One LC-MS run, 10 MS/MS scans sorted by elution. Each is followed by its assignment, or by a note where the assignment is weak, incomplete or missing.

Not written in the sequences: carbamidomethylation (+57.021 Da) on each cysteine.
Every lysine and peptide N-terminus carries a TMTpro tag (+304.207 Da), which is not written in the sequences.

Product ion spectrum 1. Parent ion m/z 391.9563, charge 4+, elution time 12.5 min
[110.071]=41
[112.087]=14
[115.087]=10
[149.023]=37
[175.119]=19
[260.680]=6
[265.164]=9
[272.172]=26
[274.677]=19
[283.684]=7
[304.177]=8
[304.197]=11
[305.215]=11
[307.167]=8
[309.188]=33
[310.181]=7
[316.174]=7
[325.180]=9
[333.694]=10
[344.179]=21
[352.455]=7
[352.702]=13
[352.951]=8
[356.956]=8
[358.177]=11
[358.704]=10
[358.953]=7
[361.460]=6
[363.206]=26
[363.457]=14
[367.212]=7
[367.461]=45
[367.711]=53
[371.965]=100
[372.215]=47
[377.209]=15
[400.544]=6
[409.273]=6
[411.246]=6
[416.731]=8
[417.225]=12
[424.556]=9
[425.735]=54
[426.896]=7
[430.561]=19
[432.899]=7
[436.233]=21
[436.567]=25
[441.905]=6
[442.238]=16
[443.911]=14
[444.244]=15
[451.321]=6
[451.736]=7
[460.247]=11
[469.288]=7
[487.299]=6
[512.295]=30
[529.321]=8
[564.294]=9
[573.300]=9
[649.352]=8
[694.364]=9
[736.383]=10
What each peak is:
110.071 imm(H)
112.087 imm(R-17)
175.119 y1
265.164 y4^2
272.172 y2
274.677 b2^2
305.215 intact tag
309.188 b3-98^2
325.180 y5-17^2
333.694 y5^2
358.177 b3^2
367.461 precursor-98^4
367.711 precursor-98^4 isotope
377.209 y6^2
411.246 y3-17
416.731 y7-18^2
417.225 y7-17^2
425.735 y7^2
460.247 y8-98^2
512.295 y4-17
529.321 y4
649.352 y5-17
736.383 y6-17
Ranked matches:
1) SRS(+79.97)PSHTRPR (confidence 0.98)
Precursor error: +0.3 ppm; Bonds covered: 7 of 9; Source protein: Serine/arginine repetitive matrix protein 1 (SRRM1, Q8IYB3); Position in protein: 290-299; Observed mass: 1563.796 Da

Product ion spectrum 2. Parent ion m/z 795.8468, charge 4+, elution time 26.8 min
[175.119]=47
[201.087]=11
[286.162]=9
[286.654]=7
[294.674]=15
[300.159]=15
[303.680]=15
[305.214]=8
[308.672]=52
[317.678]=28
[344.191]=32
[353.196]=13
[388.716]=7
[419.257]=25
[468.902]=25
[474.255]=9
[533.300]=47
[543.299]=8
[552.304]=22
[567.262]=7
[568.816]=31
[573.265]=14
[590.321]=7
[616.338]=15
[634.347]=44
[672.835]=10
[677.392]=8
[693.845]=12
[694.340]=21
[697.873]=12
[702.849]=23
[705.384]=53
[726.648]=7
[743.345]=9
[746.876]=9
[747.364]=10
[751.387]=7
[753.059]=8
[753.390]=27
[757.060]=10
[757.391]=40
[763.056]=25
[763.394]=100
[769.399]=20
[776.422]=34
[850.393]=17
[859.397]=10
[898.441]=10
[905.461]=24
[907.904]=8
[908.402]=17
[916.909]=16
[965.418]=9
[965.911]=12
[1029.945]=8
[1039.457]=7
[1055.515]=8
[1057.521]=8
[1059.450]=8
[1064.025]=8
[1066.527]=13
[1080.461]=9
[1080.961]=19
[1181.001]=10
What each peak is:
175.119 y1
305.214 intact tag
419.257 b1
533.300 b2
543.299 y11-98^2
616.338 b3-18
634.347 b3
677.392 a4
693.845 y14-98^2
705.384 b4
776.422 b5
859.397 y17-98^2
905.461 b6
916.909 y18-98^2
Ranked matches:
1) NNTAAETEDDESDGEDRGGGTSGS(+79.97)LRR (confidence 0.40)
2) NNTAAETEDDESDGEDRGGGTS(+79.97)GSLRR (confidence 0.30)
3) NNTAAETEDDESDGEDRGGGT(+79.97)SGSLRR (confidence 0.15)
Source protein: Nipped-B-like protein (NIPBL, Q6KC79); Position in protein: 2661-2687; Observed mass: 3179.358 Da

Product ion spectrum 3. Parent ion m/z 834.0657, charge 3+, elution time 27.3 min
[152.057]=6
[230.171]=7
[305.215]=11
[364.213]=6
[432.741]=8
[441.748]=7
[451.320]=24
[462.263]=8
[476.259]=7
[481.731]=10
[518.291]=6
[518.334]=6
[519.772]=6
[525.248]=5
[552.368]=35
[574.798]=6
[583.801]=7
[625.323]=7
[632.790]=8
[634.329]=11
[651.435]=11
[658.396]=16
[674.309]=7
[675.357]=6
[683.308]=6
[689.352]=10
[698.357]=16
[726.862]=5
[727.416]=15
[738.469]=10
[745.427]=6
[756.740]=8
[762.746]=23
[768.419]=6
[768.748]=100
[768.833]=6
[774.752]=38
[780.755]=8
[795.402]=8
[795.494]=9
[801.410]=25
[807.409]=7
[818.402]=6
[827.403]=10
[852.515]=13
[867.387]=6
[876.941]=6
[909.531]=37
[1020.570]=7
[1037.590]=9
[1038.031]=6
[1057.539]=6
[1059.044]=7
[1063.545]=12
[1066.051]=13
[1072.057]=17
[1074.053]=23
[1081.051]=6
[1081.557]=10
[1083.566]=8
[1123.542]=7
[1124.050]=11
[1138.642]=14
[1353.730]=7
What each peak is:
305.215 intact tag
441.748 b6-98^2
451.320 y1
481.731 b6-18^2
518.334 b2
525.248 b7-98^2
552.368 y2
632.790 b9-98^2
651.435 y3
658.396 b4-98
683.308 b10-98^2
738.469 y4
745.427 b5-98
795.494 y5
801.410 precursor-98^3
852.515 y6
909.531 y7
1020.570 y8-17
1037.590 y8
1138.642 y9
1353.730 y11
Ranked matches:
1) GRAS(+79.97)SHS(+79.97)SQTQGGGSVTK (confidence 0.60)
2) GRASS(+79.97)HS(+79.97)SQTQGGGSVTK (confidence 0.35)
Source protein: Prelamin-A/C (LMNA, P02545); Position in protein: 400-417; Observed mass: 2499.175 Da

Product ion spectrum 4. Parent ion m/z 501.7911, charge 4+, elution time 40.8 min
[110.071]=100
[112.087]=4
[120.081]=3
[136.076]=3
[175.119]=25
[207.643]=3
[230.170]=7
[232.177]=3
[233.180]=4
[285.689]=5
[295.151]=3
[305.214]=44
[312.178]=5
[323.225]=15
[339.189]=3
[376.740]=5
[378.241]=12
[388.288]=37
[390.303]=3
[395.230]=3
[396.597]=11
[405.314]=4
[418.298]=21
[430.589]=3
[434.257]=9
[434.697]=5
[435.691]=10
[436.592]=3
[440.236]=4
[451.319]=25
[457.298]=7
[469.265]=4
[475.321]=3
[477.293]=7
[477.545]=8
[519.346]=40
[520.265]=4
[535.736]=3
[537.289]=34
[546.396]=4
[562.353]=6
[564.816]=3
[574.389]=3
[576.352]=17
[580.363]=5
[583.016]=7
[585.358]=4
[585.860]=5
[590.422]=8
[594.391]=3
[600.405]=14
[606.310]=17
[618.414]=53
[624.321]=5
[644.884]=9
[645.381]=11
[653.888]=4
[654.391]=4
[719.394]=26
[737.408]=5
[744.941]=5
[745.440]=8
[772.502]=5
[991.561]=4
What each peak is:
110.071 imm(H)
112.087 imm(R-17)
175.119 y1
295.151 y2-17
305.214 intact tag
312.178 y2
378.241 b4^2
390.303 a1
396.597 b5^3
418.298 b1
440.236 y3
477.293 precursor-98^4
477.545 precursor-98^4 isotope
519.346 b2
520.265 y4-17
537.289 y4
546.396 KI internal
576.352 y7-98^2
590.422 a3
594.391 b5^2
600.405 b3-18
606.310 y5-98
618.414 b3
644.884 y8-98^2
645.381 y8-98^2 isotope
719.394 y6-98
744.941 y10-98^2
745.440 y10-98^2 isotope
Ranked matches:
1) ITVHKIS(+79.97)PQHR (confidence 0.99)
Precursor error: +1.3 ppm; Bonds covered: 9 of 10; Source protein: Regulator of microtubule dynamics protein 2 (RMDN2, Q96LZ7); Position in protein: 115-125; Observed mass: 2003.135 Da

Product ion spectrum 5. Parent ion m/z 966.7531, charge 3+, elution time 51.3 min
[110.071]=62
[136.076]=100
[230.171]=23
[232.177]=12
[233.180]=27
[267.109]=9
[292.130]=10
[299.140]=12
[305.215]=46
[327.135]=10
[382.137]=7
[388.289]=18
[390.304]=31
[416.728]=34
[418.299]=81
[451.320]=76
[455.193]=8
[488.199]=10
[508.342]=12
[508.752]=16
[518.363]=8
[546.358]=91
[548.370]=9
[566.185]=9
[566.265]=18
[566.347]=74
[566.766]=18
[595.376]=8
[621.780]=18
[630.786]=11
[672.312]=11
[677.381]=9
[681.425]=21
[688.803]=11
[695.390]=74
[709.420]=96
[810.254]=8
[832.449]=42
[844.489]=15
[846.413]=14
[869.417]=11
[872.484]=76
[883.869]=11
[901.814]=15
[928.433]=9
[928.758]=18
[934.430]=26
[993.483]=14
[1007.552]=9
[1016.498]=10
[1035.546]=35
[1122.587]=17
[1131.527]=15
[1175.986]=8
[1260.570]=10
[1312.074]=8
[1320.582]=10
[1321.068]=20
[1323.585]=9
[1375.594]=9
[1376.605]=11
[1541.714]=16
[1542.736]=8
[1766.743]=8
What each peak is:
110.071 imm(H)
136.076 imm(Y)
267.109 HE internal
292.130 QY internal
299.140 YY-28 internal
305.215 intact tag
327.135 YY internal
382.137 DHE internal
390.304 a1
416.728 y4^2
418.299 b1
451.320 y1
455.193 QYY internal
508.752 y6-98^2
518.363 a2
546.358 b2
566.265 y7-98^2
566.347 y2
566.766 y7-98^2 isotope
630.786 y8-98^2
677.381 y3-18
681.425 a3
695.390 y3
709.420 b3
832.449 y4
844.489 a4
872.484 b4
1007.552 a5
1016.498 y6-98
1035.546 b5
1122.587 b6
1131.527 y7-98
1260.570 y8-98
1375.594 y9-98
1376.605 y9-98 isotope
Ranked matches:
1) LQYYYSSSEDEDS(+79.97)DHEDK (confidence 0.99)
Precursor error: -1.3 ppm; Bonds covered: 10 of 17; Source protein: Phosducin-like protein (PDCL, Q13371); Position in protein: 13-30; Observed mass: 2897.237 Da

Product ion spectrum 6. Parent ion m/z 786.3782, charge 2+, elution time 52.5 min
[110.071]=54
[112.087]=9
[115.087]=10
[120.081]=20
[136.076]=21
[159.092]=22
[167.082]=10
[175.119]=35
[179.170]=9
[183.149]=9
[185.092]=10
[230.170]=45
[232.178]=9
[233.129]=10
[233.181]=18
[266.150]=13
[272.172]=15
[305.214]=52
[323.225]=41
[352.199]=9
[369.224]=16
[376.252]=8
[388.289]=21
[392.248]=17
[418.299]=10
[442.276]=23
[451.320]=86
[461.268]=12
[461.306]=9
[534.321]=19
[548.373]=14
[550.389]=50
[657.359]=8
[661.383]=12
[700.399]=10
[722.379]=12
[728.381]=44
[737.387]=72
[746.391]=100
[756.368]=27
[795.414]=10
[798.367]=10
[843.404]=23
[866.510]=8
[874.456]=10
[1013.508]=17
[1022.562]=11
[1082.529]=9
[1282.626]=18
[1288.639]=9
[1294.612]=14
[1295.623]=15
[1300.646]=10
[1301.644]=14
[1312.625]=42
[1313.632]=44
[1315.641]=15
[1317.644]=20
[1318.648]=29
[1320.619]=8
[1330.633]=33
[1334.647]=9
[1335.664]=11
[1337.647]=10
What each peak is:
112.087 imm(R-17)
120.081 imm(F)
136.076 imm(Y)
175.119 y1
305.214 intact tag
392.248 b1
461.268 b2-98
737.387 precursor-98^2
756.368 y6
798.367 b5-18
843.404 y7
1013.508 y9
1082.529 y10-98
Ranked matches:
1) SS(+79.97)GISPYFSSR (confidence 0.98)
Precursor error: +4.1 ppm; Bonds covered: 5 of 10; Source protein: Zinc finger protein GLI2 (GLI2, P10070); Position in protein: 823-833; Observed mass: 1570.742 Da

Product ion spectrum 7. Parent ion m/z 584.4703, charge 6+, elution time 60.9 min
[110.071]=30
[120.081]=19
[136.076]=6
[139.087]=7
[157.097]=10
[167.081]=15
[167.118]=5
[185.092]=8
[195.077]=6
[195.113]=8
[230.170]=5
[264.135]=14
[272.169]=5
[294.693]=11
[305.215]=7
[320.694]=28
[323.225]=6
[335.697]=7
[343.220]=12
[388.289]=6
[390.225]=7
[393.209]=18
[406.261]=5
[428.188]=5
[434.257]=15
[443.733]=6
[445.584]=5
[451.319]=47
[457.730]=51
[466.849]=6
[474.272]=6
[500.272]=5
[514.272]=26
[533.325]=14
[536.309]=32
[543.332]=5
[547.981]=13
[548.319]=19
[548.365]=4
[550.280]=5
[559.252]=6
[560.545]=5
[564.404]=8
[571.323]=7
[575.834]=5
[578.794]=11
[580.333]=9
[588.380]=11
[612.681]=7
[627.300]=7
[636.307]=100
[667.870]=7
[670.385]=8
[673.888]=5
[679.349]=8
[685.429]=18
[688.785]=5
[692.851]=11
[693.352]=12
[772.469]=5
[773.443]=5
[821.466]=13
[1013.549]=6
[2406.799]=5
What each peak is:
110.071 imm(H)
157.097 PS-28 internal
167.081 PS-18 internal
167.118 PP-28 internal
185.092 PS internal
195.113 PP internal
294.693 y2^2
305.215 intact tag
335.697 b3^2
343.220 y3^2
390.225 y8^3
393.209 b4^2
406.261 a1
434.257 b1
451.319 y1
457.730 b5^2
514.272 b6^2
533.325 b2
536.309 y7^2
575.834 y8-18^2
578.794 b7^2
588.380 y2
627.300 b8-18^2
636.307 b8^2
667.870 y10-98^2
670.385 b3
685.429 y3
692.851 b9^2
693.352 b9^2 isotope
772.469 y4
821.466 y13-98^2
Ranked matches:
1) EVHDELEDLPSPPPPLS(+79.97)PPPTTSPHK (confidence 0.95)
Precursor error: +1.6 ppm; Bonds covered: 15 of 25; Source protein: Gephyrin (GPHN, Q9NQX3); Position in protein: 178-203; Observed mass: 3500.778 Da

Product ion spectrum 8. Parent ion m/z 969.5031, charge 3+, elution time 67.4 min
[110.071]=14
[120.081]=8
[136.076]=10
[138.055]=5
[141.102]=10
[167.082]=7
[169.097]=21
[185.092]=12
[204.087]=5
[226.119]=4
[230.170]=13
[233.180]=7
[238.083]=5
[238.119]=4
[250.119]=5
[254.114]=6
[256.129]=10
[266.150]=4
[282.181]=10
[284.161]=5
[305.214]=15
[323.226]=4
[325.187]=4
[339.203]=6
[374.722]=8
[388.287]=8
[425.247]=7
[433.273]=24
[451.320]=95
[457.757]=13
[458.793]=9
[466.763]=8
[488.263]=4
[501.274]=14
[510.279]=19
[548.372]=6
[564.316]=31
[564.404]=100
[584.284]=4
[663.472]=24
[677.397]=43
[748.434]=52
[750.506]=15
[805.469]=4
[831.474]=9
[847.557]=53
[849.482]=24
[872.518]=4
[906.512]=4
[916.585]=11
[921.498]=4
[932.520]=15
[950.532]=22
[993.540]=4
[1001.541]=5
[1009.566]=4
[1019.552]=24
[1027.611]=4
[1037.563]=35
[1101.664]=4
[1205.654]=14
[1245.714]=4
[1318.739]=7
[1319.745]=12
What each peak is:
141.102 PA-28 internal
167.082 SP-18 internal
169.097 PA internal
185.092 SP internal
238.119 SPA-18 internal
256.129 SPA internal
266.150 PSV-18 internal
282.181 PAL internal
284.161 PSV internal
305.214 intact tag
433.273 b1
451.320 y1
458.793 y6-98^2
564.316 b2
564.404 y2
584.284 PALMNG internal
663.472 y3
677.397 b3
748.434 b4
750.506 y4
831.474 b5-18
847.557 y5
849.482 b5
916.585 y6-98
932.520 b6-18
950.532 b6
1009.566 a7
1019.552 b7-18
1037.563 b7
1101.664 y8-98
1205.654 b9
1245.714 y10-98
1318.739 b10
1319.745 b10 isotope
Ranked matches:
1) QMLATTSPALMNGSGQS(+79.97)PSVLK (confidence 0.98)
Precursor error: -2.2 ppm; Bonds covered: 14 of 21; Source protein: Dedicator of cytokinesis protein 9 (DOCK9, Q9BZ29); Position in protein: 427-448; Observed mass: 2905.487 Da

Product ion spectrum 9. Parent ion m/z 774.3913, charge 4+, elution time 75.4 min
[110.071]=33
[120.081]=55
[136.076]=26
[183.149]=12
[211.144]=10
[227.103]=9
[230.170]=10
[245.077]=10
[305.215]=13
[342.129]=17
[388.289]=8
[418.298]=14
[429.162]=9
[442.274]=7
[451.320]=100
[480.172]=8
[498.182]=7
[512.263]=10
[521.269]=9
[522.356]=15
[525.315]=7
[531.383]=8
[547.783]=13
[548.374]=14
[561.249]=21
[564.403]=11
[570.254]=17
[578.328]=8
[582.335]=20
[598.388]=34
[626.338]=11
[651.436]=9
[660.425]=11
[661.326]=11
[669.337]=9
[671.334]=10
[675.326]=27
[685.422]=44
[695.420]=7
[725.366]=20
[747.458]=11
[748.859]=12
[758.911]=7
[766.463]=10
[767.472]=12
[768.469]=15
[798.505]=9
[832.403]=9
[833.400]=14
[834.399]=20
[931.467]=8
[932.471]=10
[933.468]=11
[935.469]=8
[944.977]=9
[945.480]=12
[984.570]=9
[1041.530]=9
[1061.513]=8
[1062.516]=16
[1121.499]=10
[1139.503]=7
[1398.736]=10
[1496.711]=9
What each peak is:
110.071 imm(H)
120.081 imm(F)
183.149 PL-28 internal
211.144 PL internal
227.103 PE internal
245.077 ED internal
305.215 intact tag
342.129 PED internal
429.162 PEDS internal
442.274 b1
451.320 y1
521.269 b7-98^2
561.249 b7-18^2
570.254 b7^2
598.388 y2
626.338 b9-98^2
675.326 b9^2
685.422 y3
748.859 b10^2
798.505 y4
984.570 y6
1041.530 b7-98
1121.499 b7-18
1139.503 b7
1398.736 b10-98
1496.711 b10
Ranked matches:
1) HSLDS(+79.97)NTPLFPEDSSVGELSFK (confidence 0.55)
2) HS(+79.97)LDSNTPLFPEDSSVGELSFK (confidence 0.25)
3) HSLDSNT(+79.97)PLFPEDSSVGELSFK (confidence 0.15)
Source protein: Neurobeachin-like protein 1 (NBEAL1, Q6ZS30); Position in protein: 1335-1356; Observed mass: 3093.536 Da

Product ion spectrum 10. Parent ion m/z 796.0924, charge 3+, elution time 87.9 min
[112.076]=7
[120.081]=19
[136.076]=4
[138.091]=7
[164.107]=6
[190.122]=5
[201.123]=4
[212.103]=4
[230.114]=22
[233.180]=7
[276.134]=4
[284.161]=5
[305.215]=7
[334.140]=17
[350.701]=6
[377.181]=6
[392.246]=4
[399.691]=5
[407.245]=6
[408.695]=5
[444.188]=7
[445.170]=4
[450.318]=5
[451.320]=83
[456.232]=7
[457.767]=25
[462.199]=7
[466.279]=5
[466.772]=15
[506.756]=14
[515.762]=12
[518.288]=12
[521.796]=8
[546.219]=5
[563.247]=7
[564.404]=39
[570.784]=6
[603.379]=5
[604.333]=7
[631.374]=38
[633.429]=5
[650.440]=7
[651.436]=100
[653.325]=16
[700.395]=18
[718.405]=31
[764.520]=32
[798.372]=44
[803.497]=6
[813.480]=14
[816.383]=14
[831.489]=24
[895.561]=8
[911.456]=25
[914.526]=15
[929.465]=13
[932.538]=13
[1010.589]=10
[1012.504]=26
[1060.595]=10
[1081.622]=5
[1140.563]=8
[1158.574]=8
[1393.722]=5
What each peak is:
120.081 imm(F)
201.123 LS internal
212.103 TQ-18 internal
230.114 TQ internal
276.134 QF internal
305.215 intact tag
334.140 FAD internal
377.181 TQF internal
392.246 b1
451.320 y1
462.199 QFAD internal
518.288 b3-98
564.404 y2
631.374 b4-98
633.429 y3-18
651.436 y3
718.405 b5-98
764.520 y4
798.372 b5-18
816.383 b5
831.489 b6-98
895.561 y5
911.456 b6-18
929.465 b6
932.538 b7-98
1010.589 y6
1012.504 b7-18
1060.595 b8-98
1081.622 y7
1140.563 b8-18
1158.574 b8
1393.722 b11-98
Ranked matches:
1) SGS(+79.97)LSLTQFADMISLK (confidence 0.95)
Precursor error: +1.7 ppm; Bonds covered: 11 of 15; Source protein: Desmoplakin (DSP, P15924); Position in protein: 2549-2564; Observed mass: 2385.255 Da

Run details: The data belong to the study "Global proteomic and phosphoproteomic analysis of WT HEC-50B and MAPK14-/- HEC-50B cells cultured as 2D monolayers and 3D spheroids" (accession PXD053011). Organism of origin: Homo sapiens. Recorded for this sample: strain: HEC-50B; material: cells; time: 12 days culture; extract: phosphopeptides (Fe-NTA enrichment); mixed conditions: wild type and MAPK14 knockout, 2D monolayer and 3D spheroid; fraction: 2. The proteins underwent trypsin digestion. Measured on Orbitrap Exploris 480 (HCD).